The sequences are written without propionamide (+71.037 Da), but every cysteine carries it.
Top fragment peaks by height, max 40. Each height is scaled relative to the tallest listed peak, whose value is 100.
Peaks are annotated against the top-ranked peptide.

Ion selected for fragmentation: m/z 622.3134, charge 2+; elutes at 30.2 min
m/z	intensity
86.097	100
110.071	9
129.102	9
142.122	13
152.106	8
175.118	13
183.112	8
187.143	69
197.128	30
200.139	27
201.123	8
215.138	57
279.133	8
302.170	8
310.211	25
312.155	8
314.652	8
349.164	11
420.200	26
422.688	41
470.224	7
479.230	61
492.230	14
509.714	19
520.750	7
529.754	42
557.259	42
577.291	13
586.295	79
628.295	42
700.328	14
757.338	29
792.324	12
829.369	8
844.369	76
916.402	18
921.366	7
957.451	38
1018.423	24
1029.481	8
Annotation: none made
Top candidate: no peptide assigned
Precursor neutral mass: 1242.612 Da

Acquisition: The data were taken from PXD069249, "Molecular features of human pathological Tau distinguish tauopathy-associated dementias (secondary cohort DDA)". Taxon: Homo sapiens. Enzyme used for proteolysis: trypsin. Instrument used: Q Exactive HF. Fragmentation used: HCD.